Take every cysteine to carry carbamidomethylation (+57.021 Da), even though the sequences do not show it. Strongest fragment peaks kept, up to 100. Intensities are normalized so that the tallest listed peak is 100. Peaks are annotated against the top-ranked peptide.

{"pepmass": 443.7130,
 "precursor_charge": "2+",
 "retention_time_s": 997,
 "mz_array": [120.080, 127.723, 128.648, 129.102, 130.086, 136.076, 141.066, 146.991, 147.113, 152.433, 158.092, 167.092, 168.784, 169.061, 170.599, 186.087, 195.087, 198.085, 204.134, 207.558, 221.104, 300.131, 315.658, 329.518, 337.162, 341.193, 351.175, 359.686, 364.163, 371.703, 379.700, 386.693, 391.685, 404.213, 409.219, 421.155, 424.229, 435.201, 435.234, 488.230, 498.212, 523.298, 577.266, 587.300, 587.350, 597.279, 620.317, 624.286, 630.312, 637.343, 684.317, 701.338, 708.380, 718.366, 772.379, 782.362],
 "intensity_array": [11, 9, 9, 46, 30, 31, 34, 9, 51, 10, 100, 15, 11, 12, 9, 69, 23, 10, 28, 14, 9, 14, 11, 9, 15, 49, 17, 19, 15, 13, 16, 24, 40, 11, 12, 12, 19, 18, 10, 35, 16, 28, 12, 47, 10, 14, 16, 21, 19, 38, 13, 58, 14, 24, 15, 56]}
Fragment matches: y1+ +K at 147.11, y2+ +G at 204.13, y3+ +H at 341.19, y4+ +M(ox) at 488.23, y5+ +V at 587.30, y6+ +N at 701.34, y6++ at 351.18, y7+ +A at 772.38, y7++ at 386.69, b2+ +NA at 186.09, b3+ +N at 300.13, y1-H2O+ at 129.10, y1-NH3+ at 130.09, y4-CH4SO+ at 424.23, y5-CH4SO+ at 523.30, y6-CH4SO+ at 637.34, y6-NH3+ at 684.32, y7-CH4SO+ at 708.38, b2-NH3+ at 169.06, a2+ at 158.09, parent-NH3++ at 435.20, internal HG-CO at 167.09, internal HG at 195.09, internal NVM(ox)H at 498.21
Top candidate: NANVM(ox)HGK
Est. probability: 99%
Other candidates: n/a
Monoisotopic mass: 885.4127 Da
Intensity explained: 60%
Bonds covered: 7 of 7
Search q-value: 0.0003
Termini: one end was not made by the enzyme
Stretches of unproven order: none

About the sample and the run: Digestion was done with trypsin. Instrument: Orbitrap Exploris 480 (fragmentation by HCD).